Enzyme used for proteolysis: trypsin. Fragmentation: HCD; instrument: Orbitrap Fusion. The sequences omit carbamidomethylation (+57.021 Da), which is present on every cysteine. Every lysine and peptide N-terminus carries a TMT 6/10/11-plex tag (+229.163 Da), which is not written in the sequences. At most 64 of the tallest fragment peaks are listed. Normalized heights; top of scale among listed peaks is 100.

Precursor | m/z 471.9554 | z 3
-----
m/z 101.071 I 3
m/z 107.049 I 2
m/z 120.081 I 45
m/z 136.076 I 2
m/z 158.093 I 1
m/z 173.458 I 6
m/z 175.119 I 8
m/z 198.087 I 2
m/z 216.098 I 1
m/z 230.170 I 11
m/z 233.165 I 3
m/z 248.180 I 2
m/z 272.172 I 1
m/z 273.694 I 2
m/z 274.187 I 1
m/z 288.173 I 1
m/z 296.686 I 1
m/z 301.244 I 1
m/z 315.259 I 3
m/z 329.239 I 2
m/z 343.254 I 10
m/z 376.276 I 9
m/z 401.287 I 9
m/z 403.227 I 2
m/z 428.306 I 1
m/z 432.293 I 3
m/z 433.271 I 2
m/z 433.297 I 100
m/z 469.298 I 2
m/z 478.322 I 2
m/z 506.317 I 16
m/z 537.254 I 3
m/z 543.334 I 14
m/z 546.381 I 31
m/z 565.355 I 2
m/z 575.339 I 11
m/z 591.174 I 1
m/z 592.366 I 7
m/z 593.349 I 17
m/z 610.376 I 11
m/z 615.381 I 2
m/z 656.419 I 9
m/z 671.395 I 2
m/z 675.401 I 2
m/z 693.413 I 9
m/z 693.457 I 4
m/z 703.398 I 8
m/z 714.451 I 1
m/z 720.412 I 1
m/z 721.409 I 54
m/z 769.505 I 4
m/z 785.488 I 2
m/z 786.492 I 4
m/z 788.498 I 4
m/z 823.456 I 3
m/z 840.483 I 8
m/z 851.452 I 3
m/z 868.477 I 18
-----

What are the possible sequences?
LYSQFLGK (near certain)

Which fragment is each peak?
101.071 → imm. Q
120.081 → imm. F
136.076 → imm. Y
198.087 → internal SQ-18
216.098 → internal SQ
230.170 → tag ion
273.694 → y_3^2
315.259 → a_1
343.254 → b_1
376.276 → y_1
433.297 → y_2
478.322 → a_2
506.317 → b_2
546.381 → y_3
565.355 → a_3
575.339 → b_3-18
593.349 → b_3
693.413 → a_4
703.398 → b_4-18
721.409 → b_4
840.483 → a_5
851.452 → b_5-17
868.477 → b_5

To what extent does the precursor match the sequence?
Taking 471.9551 as the calculated m/z, the error equals +0.7 ppm.

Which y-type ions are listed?
y1, y2 and y3.